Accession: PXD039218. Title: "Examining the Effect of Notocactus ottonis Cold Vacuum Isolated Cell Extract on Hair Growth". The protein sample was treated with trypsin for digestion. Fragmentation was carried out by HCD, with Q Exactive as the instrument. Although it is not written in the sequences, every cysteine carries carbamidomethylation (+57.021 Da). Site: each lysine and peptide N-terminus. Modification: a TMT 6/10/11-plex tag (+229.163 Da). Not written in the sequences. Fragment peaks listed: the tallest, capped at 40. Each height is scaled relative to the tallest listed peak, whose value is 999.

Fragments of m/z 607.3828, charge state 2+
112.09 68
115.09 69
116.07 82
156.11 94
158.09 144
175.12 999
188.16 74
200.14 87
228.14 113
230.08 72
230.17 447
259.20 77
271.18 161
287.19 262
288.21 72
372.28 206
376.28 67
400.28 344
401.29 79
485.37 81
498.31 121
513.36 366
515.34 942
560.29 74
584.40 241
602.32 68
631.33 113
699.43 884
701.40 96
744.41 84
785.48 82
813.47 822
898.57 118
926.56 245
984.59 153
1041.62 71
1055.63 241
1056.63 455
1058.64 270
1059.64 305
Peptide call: GLLADNLIR (99%)
PTMs: only the fixed ones | Elemental formula: C51[13C]4H97N14[15N]O15 | Theoretical neutral mass: 1212.7393 Da | Matched intensity: 76% | Bond coverage: 8 of 8 | Protein match: Dipeptidase 1 (Dpep1, P31428)
Peak annotations:
112.09 → Imm-R-NH3
158.09 → y1-NH3
175.12 → y1
200.14 → int(NL-CO)
228.14 → int(NL)
230.08 → int(DN)
230.17 → intact tag
259.20 → a1
271.18 → y2-NH3
287.19 → b1
288.21 → y2
372.28 → a2
400.28 → b2
401.29 → y3
485.37 → a3
498.31 → y4-NH3
513.36 → b3
515.34 → y4
584.40 → b4
699.43 → b5
701.40 → y6
785.48 → a6
813.47 → b6
898.57 → a7
926.56 → b7